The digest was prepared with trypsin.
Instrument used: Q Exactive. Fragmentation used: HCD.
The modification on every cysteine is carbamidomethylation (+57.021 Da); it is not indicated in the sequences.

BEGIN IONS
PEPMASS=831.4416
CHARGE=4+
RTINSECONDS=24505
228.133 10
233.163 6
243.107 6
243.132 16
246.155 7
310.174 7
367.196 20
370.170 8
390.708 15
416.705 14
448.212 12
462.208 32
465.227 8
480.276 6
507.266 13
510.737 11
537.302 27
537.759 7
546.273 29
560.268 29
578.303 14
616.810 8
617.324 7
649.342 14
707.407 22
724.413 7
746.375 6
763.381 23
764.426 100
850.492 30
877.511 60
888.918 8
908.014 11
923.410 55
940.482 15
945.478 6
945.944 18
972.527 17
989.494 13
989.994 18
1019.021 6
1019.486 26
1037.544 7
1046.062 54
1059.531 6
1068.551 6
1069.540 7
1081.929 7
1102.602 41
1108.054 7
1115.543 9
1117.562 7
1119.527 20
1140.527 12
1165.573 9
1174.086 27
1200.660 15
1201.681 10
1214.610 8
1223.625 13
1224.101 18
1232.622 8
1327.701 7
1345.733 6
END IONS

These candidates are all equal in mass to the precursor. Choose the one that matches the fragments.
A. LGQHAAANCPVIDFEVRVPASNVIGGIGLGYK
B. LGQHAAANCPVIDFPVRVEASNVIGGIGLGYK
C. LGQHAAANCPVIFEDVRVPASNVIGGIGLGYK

Candidate C: LGQHAAANCPVIFEDVRVPASNVIGGIGLGYK. Match counts for b and y ions: 27 for A, 24 for B and 29 for C.

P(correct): 0.99
Peak identities:
y8	764.426
y9	877.511
b9	923.410
y20++	1046.062
y21++	1102.602
b9++	462.208
y17++	850.492
b11++	560.268
b22++	1174.086
y5	537.302
b8	763.381
y7	707.407
y3	367.196
b11	1119.527
b18++ isotope	989.994
y19++	972.527
y23++	1200.660
b7	649.342
b6	578.303
b23++	1223.625
b5	507.266
b18++	989.494
y18++	908.014
b10++	510.737
int(IGG)	228.133
b22-NH3++	1165.573
b12	1232.622
b12++	616.810
int(PASN)	370.170
b12-H2O	1214.610
y20-NH3++	1037.544
b21-H2O++	1108.054
y2	310.174
b31+++	1059.531
y14	1345.733
y4	480.276